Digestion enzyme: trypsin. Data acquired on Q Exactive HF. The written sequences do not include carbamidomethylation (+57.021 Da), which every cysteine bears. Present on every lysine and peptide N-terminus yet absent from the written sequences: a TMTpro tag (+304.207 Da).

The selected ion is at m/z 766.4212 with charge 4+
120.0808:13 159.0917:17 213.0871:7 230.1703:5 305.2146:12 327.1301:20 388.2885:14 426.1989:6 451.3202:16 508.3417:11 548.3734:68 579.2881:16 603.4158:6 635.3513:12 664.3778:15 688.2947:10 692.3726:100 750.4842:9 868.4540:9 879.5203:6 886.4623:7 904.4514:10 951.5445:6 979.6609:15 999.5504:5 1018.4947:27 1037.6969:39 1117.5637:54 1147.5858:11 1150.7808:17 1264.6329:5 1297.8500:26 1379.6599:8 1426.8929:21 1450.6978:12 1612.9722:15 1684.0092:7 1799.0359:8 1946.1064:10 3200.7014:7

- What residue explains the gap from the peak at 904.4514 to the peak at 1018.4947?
  Peak-to-peak difference 114.0433; matches asparagine (N), residue mass 114.0429.

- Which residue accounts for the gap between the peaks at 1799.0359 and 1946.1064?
  For a gap of 147.0705, the match is phenylalanine (F), with residue mass 147.0684.

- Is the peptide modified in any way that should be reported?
  No modifications to list.

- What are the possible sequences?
  CGGLPDNVFDAWEFLGKPK
Reliability: near certain
Next best: none

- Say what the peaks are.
  120.08  F immonium
159.09  W immonium
213.09  int PD
305.21  whole tag
327.13  int PDN
426.20  int PDNV
451.32  y1
548.37  y2
579.29  b3
603.42  int LGK
664.38  a4
688.29  int PDNVFD
692.37  b4
750.48  int FLGK
904.45  b6
1018.49  b7
1037.70  y4
1117.56  b8
1150.78  y5
1264.63  b9
1297.85  y6
1379.66  b10
1426.89  y7
1450.70  b11
1612.97  y8
1684.01  y9
1799.04  y10
1946.11  y11

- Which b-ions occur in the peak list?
  b3, b4, b6, b7, b8, b9, b10 and b11.

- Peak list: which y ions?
  y1, y2, y4, y5, y6, y7, y8, y9, y10 and y11.